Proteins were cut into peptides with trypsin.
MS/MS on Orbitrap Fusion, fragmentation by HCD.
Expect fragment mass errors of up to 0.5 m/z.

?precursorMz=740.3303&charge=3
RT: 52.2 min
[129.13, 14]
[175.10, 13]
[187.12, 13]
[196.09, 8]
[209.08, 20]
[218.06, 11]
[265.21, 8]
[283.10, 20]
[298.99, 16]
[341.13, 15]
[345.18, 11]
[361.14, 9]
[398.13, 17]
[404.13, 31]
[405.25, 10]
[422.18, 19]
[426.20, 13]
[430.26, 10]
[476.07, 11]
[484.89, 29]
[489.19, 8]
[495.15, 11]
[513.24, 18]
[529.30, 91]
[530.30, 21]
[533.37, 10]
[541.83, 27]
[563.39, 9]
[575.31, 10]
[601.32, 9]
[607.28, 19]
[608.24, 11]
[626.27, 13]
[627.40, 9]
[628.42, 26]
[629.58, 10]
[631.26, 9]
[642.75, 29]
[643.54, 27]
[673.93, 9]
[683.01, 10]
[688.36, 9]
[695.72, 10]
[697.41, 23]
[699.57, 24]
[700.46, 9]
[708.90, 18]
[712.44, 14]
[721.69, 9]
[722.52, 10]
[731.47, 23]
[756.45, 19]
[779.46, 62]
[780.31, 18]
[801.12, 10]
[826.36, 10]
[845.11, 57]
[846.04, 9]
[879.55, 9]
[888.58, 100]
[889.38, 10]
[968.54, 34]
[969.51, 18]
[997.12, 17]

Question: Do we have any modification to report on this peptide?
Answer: Yes, this peptide has carbamidomethylation on C4 and carbamidomethylation on C7.

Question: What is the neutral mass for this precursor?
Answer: (m/z − 1.00728) × 3 = 2217.969 Da.

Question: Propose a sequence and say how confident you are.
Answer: EPGC[Carbamidomethyl]SMC[Carbamidomethyl]LAMNPDKVPAGER
Confidence: near certain

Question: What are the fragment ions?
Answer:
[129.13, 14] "unknown"
[175.10, 13] "y1"
[187.12, 13] "unknown"
[196.09, 8] "unknown"
[209.08, 20] "b2-H2O"
[218.06, 11] "unknown"
[265.21, 8] "unknown"
[283.10, 20] "unknown"
[298.99, 16] "unknown"
[341.13, 15] "unknown"
[345.18, 11] "unknown"
[361.14, 9] "y3"
[398.13, 17] "unknown"
[404.13, 31] "unknown"
[405.25, 10] "unknown"
[422.18, 19] "unknown"
[426.20, 13] "b4-H2O"
[430.26, 10] "unknown"
[476.07, 11] "unknown"
[484.89, 29] "y9^2"
[489.19, 8] "unknown"
[495.15, 11] "unknown"
[513.24, 18] "b5-H2O"
[529.30, 91] "y5"
[530.30, 21] "y5 M+1"
[533.37, 10] "unknown"
[541.83, 27] "y10^2"
[563.39, 9] "unknown"
[575.31, 10] "unknown"
[601.32, 9] "unknown"
[607.28, 19] "y11^2"
[608.24, 11] "unknown"
[626.27, 13] "b11^2"
[627.40, 9] "unknown"
[628.42, 26] "y6"
[629.58, 10] "y6 M+1"
[631.26, 9] "unknown"
[642.75, 29] "y12^2"
[643.54, 27] "unknown"
[673.93, 9] "unknown"
[683.01, 10] "unknown"
[688.36, 9] "unknown"
[695.72, 10] "unknown"
[697.41, 23] "unknown"
[699.57, 24] "y13^2"
[700.46, 9] "unknown"
[708.90, 18] "unknown"
[712.44, 14] "unknown"
[721.69, 9] "unknown"
[722.52, 10] "unknown"
[731.47, 23] "unknown"
[756.45, 19] "y7"
[779.46, 62] "y14^2"
[780.31, 18] "unknown"
[801.12, 10] "unknown"
[826.36, 10] "unknown"
[845.11, 57] "y15^2"
[846.04, 9] "unknown"
[879.55, 9] "unknown"
[888.58, 100] "y16^2"
[889.38, 10] "unknown"
[968.54, 34] "y9"
[969.51, 18] "y9 M+1"
[997.12, 17] "y18^2"

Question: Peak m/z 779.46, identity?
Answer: m/z 779.46 is y14^2: the last 14 residues (CLAMNPDKVPAGER), charge 2+.

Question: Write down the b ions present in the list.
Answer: b11.

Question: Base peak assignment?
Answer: m/z 888.58, ion y16^2, the last 16 residues (SMCLAMNPDKVPAGER), charge 2+.